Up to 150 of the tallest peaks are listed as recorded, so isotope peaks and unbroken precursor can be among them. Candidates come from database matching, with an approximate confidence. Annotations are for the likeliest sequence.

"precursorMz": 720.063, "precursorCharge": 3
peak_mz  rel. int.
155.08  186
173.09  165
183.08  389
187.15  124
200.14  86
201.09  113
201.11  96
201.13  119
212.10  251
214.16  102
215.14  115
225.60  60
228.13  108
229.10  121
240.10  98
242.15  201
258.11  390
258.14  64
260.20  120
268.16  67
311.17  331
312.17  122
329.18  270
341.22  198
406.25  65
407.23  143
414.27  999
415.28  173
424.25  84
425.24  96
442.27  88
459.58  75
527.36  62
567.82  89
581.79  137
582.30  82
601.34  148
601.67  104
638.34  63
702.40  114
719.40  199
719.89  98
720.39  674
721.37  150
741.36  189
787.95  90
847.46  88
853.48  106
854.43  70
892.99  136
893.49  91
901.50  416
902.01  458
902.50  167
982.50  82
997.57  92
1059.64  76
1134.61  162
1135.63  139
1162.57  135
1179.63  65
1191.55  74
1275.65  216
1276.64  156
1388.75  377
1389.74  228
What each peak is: {"260.20": "y2", "414.27": "y4", "527.36": "y5", "442.27": "y8++", "997.57": "y9", "1134.61": "y10", "567.82": "y10++", "901.50": "y16++", "201.09": "b2", "258.11": "b3", "1275.65": "b12", "638.34": "b12++", "892.99": "y16-NH3++", "183.08": "b2-H2O", "240.10": "b3-H2O", "173.09": "a2", "155.08": "int. PG", "200.14": "int. NL-CO", "228.13": "int. NL", "268.16": "int. IPG", "341.22": "int. NLL", "415.28": "y4 13C", "893.49": "y16-NH3++ 13C", "902.01": "y16++ 13C", "1276.64": "b12 13C"}
Proposed sequence: EAGVPMVNLLHNENIIPGIK
Confidence: 90%
Not ruled out: none
Modified residues: none | Calculated monoisotopic mass: 2157.1616 Da | Intensity explained: 46% | Backbone bonds with an ion: 9 of 19 | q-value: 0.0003 | Measured neutral mass: 2157.167 Da | Cleavage: one end was not made by the enzyme | Residues the ladder does not order: E1-A2, P5-L10, E13-I15, P17-G18, I19-K20

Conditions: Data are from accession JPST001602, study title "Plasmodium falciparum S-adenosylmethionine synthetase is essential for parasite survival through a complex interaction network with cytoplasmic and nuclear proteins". Conditions of this sample: organism: Plasmodium falciparum; strain: NF54; extract: streptavidin pull-down of biotinylated proteins; method: nanoLC-MS/MS Orbitrap Exploris 480 DDA positive mode. The peptides come from proteins digested with trypsin. Fragmentation type: HCD.